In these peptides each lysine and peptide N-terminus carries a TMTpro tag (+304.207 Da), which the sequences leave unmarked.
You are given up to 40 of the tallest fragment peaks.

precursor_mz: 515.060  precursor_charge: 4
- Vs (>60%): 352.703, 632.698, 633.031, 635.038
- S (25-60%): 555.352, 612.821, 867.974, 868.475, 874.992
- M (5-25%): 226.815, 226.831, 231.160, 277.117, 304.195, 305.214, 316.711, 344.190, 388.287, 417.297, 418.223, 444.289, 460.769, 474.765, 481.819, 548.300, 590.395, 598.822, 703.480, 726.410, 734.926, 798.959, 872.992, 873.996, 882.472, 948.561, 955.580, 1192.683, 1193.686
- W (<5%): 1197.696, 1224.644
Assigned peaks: 231.16 [b1++], 305.21 [tag ion], 344.19 [b3-NH3++], 352.70 [b3++], 417.30 [y4++], 418.22 [b4++], 474.77 [b5++], 481.82 [y5++], 548.30 [b6++], 555.35 [y6++], 590.40 [y2-NH3], 612.82 [b7++], 703.48 [y3-NH3], 726.41 [y9-NH3++], 734.93 [y9++], 798.96 [y10++], 1224.64 [b7]
Proposed peptide: RQDMIFEILKR (prob. 99%)
Theoretical neutral mass: 2056.2112 Da | Cleavages seen: 7 of 10 | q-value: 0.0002 | Protein match: Transcription termination factor Rho (rho, Q6MRL2) | Order not shown by the fragments: I8-R11

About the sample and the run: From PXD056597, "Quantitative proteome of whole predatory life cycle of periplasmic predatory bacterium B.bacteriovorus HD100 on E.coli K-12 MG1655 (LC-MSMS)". The sample was taken from Bdellovibrio bacteriovorus HD100. Conditions of this sample: strain: HD100 and K-12 MG1655; material: cell pellet; genotype: wild type; medium: Ca/HEPES buffer. enzyme=trypsin. Acquired on Orbitrap Fusion Lumos.